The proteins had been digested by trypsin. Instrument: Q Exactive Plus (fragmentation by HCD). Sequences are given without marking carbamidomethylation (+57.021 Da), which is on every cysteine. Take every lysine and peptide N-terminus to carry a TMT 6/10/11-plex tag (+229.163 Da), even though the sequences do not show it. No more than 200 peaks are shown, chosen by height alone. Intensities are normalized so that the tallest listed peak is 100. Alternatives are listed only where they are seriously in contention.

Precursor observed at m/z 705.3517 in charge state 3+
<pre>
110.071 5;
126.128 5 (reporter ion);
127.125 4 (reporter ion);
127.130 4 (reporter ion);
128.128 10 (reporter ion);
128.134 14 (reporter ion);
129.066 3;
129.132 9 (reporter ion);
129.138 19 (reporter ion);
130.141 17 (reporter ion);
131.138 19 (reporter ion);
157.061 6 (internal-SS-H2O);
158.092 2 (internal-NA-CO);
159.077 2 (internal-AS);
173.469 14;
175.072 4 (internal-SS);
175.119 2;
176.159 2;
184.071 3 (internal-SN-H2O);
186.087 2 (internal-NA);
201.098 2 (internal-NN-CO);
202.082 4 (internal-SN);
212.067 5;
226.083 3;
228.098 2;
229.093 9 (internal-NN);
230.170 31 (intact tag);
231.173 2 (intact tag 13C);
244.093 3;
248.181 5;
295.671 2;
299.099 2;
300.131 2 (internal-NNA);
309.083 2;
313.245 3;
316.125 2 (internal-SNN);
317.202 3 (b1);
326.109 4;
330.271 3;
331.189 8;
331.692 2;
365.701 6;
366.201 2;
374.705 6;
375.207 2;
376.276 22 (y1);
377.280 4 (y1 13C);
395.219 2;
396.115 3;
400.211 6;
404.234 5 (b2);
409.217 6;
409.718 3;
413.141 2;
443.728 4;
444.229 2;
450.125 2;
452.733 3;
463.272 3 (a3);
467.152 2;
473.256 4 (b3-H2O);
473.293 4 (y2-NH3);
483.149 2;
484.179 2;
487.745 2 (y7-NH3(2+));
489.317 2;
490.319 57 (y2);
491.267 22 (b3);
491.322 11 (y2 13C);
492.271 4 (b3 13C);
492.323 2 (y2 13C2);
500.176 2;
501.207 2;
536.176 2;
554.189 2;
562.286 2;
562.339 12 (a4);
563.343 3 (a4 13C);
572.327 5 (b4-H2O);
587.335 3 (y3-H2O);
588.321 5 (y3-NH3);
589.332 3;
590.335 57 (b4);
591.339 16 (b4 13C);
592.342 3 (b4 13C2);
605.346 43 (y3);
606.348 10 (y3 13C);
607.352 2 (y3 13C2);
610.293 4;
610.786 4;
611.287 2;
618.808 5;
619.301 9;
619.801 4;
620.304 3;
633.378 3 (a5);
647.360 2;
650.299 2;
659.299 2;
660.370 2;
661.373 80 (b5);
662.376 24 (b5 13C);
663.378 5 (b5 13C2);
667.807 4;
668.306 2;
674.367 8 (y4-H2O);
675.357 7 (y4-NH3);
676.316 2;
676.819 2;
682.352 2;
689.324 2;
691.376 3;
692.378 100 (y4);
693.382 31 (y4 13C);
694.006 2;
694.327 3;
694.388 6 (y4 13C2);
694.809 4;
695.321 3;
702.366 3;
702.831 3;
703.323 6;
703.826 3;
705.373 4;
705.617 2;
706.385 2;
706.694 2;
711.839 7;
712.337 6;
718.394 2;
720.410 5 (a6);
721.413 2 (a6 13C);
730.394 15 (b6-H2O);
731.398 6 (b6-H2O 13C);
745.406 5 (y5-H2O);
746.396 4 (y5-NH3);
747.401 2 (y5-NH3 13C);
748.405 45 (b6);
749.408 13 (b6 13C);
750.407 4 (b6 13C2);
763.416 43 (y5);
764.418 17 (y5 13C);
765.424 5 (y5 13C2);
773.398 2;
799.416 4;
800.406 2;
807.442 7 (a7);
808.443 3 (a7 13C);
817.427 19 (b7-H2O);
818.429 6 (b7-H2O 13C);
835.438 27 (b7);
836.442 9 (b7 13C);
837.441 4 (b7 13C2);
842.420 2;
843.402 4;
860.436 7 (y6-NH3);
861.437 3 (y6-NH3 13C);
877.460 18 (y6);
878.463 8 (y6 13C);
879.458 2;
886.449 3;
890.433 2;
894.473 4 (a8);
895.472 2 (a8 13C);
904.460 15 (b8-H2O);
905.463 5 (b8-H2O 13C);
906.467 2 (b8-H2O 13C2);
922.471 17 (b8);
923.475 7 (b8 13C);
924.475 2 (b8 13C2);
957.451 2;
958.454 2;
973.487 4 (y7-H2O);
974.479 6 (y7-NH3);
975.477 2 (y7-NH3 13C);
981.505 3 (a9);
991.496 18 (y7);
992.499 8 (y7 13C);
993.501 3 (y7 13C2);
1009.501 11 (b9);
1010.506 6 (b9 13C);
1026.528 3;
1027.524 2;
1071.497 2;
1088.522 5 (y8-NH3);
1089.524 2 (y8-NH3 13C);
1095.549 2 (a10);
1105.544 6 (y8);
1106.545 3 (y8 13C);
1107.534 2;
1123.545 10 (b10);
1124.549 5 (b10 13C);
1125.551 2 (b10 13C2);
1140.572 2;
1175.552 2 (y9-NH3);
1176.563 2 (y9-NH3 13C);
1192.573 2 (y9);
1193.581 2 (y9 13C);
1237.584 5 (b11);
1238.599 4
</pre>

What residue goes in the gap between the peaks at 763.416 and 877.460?
Gap 114.044: asparagine (N), residue mass 114.043.

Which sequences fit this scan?
SSSVASSSSNNNASDNK [0.99]

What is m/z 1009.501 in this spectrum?
The annotation at m/z 1009.501 is b9, which stands for the first 9 residues (SSSVASSSS), charge 1+.

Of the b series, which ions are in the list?
b1, b2, b3, b4, b5, b6, b7, b8, b9, b10 and b11.